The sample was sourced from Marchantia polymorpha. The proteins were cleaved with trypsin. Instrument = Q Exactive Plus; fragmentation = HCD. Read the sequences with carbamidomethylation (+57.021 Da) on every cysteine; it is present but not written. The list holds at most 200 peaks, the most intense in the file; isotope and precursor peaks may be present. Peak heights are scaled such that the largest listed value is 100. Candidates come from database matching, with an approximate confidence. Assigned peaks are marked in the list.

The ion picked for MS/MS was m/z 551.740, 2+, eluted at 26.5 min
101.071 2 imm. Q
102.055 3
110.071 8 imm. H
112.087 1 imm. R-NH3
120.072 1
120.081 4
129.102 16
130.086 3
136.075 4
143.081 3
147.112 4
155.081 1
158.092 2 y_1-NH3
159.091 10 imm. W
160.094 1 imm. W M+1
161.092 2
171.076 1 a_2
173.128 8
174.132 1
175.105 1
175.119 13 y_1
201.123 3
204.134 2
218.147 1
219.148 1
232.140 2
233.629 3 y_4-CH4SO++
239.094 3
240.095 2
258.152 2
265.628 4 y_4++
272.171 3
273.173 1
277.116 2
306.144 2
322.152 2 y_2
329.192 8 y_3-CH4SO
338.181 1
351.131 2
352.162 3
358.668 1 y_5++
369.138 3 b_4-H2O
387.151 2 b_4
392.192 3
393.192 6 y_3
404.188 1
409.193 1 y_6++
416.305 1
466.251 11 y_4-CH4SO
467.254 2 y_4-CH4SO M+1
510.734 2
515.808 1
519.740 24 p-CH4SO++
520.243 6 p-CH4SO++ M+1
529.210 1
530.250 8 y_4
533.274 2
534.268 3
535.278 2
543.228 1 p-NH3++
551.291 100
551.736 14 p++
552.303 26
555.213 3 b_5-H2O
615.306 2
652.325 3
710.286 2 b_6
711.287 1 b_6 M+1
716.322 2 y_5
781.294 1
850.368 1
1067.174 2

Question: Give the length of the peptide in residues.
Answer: A total of 9 residues.

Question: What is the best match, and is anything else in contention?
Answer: (-17.03)-QSSTWHAM(+15.99)R (high, 99%)

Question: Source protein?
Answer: non-specific serine/threonine protein kinase (AXG93_2587s1380, A0A176WSA1), residues 757 to 765.

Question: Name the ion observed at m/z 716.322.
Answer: Assignment for m/z 716.322: y_5, i.e. the last 5 residues (WHAMR), charge 1+.

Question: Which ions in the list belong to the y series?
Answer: y1, y2, y3, y4, y5 and y6.

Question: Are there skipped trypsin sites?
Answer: There are none.